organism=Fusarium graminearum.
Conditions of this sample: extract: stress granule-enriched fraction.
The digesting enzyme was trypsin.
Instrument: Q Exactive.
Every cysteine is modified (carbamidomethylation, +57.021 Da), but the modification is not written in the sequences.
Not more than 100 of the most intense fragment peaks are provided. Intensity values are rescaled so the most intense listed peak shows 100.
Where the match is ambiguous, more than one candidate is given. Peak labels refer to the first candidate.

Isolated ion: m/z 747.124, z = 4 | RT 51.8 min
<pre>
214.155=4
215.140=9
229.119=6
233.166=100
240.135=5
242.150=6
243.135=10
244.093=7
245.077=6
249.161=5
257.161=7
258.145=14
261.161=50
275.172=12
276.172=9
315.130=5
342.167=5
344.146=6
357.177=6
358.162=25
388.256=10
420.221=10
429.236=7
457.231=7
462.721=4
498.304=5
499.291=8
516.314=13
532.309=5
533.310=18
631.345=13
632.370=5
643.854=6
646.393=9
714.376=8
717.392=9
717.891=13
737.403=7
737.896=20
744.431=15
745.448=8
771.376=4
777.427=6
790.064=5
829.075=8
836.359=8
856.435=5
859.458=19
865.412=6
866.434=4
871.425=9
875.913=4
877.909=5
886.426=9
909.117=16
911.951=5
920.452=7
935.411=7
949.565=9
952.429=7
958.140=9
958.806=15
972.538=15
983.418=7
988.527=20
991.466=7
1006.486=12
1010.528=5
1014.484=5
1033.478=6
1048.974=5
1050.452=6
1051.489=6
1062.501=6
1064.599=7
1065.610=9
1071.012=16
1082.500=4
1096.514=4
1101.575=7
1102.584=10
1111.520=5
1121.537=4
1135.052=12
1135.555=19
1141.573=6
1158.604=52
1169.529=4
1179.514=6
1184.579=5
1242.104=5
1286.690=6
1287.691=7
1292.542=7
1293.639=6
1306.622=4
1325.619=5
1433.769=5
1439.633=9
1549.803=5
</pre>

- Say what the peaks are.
  214.155 int QL-28, 215.140 int LE-28, 229.119 int ID, 233.166 a2, 242.150 int QL, 243.135 int LE, 244.093 int DQ, 245.077 int ED, 257.161 y2-18, 258.145 y2-17, 261.161 b2, 275.172 y2, 276.172 int FK, 344.146 int EDV, 357.177 int LDQ, 358.162 int LED, 388.256 y3, 457.231 int LEDV, 498.304 y4-18, 499.291 y4-17, 516.314 y4, 631.345 y5, 643.854 y11(2+), 717.392 b6, 744.431 y6, 790.064 y20(3+), 856.435 y14(2+), 859.458 y7, 871.425 y22(3+), 909.117 y23(3+), 911.951 y15-17(2+), 920.452 y15(2+), 958.140 y24(3+), 972.538 y8, 1006.486 y17(2+), 1062.501 y18-17(2+), 1071.012 y18(2+), 1101.575 y9, 1121.537 b19(2+), 1135.052 y19(2+), 1135.555 y19(2+) iso1, 1141.573 y10-17, 1158.604 y10, 1184.579 y20(2+), 1242.104 y21(2+), 1286.690 y11, 1287.691 y11 iso1, 1306.622 y22(2+), 1433.769 y12

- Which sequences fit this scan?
    IFLEDVKEGDQYDFKGEIDLDQLQK, probability 99%

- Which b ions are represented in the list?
  b2, b6 and b19.

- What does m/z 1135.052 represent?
  The signal at m/z 1135.052 corresponds to y19(2+), namely the last 19 residues (KEGDQYDFKGEIDLDQLQK), charge 2+.